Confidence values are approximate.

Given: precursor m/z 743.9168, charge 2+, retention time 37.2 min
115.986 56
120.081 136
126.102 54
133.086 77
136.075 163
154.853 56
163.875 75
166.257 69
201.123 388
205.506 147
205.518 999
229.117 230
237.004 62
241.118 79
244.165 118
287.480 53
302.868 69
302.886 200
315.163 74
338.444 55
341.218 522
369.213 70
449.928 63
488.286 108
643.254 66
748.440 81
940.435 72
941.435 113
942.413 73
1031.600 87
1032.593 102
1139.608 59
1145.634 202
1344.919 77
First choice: DLLGGPSVFIFPPK [0.99]
Modifications: none | Chemical formula: C73H111N15O18 | Monoisotopic mass: 1485.8232 Da | Precursor error: -2.8 ppm | Explained intensity: 39% | Bonds covered: 7 of 13 | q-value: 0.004 | Neutral mass: 1485.819 Da | Cleavage: one end was not made by the enzyme
Assignments: immonium F 120.08, a2 201.12, b2 229.12, y2 244.17, y3 341.22, y4 488.29, y6 748.44, y9 1031.60, y11 1145.63

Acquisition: Derived from Mus musculus. The sample: treatment: IgG control pull-down. Protease used: trypsin. Instrument = Q Exactive; fragmentation = HCD.